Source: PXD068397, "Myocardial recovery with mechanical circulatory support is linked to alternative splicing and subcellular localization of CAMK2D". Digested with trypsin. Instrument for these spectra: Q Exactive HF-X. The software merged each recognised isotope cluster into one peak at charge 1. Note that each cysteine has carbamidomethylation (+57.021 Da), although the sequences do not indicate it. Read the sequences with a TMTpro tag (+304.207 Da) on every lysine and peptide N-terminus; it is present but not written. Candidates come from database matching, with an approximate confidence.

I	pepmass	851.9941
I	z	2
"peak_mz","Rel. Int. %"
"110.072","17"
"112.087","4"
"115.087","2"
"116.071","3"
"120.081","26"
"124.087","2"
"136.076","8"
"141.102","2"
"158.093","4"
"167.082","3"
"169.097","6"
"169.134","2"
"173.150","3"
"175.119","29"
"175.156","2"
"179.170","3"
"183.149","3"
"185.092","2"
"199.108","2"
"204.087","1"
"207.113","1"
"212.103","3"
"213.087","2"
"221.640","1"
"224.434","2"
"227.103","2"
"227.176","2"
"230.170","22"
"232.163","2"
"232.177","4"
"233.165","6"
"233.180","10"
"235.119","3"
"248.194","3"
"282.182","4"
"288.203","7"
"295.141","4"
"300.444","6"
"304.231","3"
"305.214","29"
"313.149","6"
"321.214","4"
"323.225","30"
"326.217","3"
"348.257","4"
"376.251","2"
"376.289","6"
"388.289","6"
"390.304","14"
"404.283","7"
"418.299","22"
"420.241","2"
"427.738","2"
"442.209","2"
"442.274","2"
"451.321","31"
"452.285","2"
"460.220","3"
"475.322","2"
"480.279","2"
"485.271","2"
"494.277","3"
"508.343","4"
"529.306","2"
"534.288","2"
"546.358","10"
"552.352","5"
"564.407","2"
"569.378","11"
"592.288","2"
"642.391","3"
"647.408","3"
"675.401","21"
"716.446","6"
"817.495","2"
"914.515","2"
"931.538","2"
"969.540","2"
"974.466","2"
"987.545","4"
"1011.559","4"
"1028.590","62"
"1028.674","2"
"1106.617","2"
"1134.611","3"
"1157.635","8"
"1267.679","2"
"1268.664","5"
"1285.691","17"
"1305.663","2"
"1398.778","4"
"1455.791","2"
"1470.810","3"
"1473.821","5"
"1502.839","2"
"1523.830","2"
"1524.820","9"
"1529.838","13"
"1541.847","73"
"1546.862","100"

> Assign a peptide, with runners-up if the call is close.
1. IQEPNTFPAILR - 99%

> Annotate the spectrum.
112.087 is R-17 immonium, 120.081 is F immonium, 158.093 is y1-17, 175.119 is y1, 282.182 is int. PAI, 288.203 is y2, 295.141 is int. PNT-18, 305.214 is cleaved tag, 313.149 is int. PNT, 390.304 is a1, 418.299 is b1, 460.220 is int. PNTF, 546.358 is b2, 552.352 is y5-17, 569.378 is y5, 647.408 is a3, 675.401 is b3, 716.446 is y6, 817.495 is y7, 914.515 is y8-17, 931.538 is y8, 969.540 is b6-18, 987.545 is b6, 1011.559 is y9-17, 1028.590 is y9, 1106.617 is a7, 1134.611 is b7, 1157.635 is y10, 1267.679 is y11-18, 1268.664 is y11-17, 1285.691 is y11

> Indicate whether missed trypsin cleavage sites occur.
No.

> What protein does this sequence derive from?
N-acetylglucosamine-6-sulfatase (GNS, P15586), residues 126 to 137.

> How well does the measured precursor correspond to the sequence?
Theoretical m/z = 851.9942, thus error = -0.1 ppm.

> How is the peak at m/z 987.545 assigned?
Identity of m/z 987.545: b6 - the first 6 residues (IQEPNT), charge 1+.